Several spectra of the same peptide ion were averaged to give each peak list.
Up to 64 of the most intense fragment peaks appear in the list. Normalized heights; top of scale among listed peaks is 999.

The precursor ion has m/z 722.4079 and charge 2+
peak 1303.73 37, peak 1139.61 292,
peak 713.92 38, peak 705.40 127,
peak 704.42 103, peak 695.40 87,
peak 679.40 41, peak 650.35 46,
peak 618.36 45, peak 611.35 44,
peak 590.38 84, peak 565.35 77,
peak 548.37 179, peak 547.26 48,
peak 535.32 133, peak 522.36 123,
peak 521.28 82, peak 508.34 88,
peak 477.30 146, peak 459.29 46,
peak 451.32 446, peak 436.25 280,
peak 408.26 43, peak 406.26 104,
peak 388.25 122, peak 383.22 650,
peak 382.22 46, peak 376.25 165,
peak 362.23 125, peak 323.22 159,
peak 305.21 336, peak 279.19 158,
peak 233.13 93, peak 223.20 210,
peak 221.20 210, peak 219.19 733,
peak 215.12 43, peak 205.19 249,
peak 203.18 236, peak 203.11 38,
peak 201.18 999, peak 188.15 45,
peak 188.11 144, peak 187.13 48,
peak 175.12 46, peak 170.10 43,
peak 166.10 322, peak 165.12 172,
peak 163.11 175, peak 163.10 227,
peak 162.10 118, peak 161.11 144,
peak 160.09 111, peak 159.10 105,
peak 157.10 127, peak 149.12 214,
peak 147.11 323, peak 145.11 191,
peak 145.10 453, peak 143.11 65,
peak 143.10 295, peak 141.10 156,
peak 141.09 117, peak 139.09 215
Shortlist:
- (itraq8)-TALNEC(cam)K(itraq8) (90%)
Modifications: an iTRAQ 8-plex tag on the N-terminus, carbamidomethylation on C6 and an iTRAQ 8-plex tag on K7 | Chemical formula: C47[13C]14H106N16[15N]2O19S | Intensity explained: 12% | Cleavages seen: 6 of 6 | From protein: Putrescine aminotransferase (patA, P42588) | Residues: 220-226 | Organism: Escherichia coli
Identified fragments: 451.32 [y1 +K(itraq8)]; 611.35 [y2 +C(cam)]; 406.26 [b1 +(itraq8)-T]; 477.30 [b2 +A]; 590.38 [b3 +L]; 704.42 [b4 +N]; 459.29 [b2-H2O]; 305.21 [intact tag]

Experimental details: Source species: Escherichia coli. Fragmentation mode: HCD.